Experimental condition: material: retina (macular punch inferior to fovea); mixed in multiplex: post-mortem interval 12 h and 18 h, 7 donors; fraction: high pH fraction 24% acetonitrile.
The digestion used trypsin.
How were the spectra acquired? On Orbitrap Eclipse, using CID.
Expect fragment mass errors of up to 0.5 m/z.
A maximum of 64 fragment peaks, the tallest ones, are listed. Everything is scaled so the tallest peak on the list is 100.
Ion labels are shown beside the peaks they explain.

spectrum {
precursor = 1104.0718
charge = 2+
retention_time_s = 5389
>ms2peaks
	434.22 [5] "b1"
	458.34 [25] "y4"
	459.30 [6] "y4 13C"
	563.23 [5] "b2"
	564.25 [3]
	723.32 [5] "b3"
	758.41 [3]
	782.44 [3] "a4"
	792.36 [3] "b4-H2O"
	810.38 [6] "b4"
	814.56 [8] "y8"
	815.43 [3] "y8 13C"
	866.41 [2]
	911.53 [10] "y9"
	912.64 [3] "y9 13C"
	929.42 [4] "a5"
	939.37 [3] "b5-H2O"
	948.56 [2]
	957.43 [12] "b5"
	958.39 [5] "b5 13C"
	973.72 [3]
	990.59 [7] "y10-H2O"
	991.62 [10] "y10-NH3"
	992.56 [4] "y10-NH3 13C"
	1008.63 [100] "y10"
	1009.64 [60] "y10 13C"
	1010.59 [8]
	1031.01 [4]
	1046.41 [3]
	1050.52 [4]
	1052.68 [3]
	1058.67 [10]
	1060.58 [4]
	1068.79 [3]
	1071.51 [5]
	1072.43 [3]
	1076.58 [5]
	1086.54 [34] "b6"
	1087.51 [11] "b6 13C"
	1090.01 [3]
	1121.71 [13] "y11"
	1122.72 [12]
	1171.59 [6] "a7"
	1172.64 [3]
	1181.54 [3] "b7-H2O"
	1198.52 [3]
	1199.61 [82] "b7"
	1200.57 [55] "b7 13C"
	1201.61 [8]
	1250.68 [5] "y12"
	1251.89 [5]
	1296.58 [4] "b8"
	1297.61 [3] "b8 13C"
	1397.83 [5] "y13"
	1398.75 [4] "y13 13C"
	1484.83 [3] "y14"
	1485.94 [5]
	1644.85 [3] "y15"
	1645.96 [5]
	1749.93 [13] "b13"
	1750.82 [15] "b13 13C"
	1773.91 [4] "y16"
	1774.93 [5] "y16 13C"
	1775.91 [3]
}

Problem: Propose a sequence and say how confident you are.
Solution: [TMTpro]-EEC[Carbamidomethyl]SFELPPGALDGLLR
Confidence: confident, 99%
Alternative assignments: none

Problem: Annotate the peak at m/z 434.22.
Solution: The signal at m/z 434.22 corresponds to b1, namely the first residue (E), charge 1+.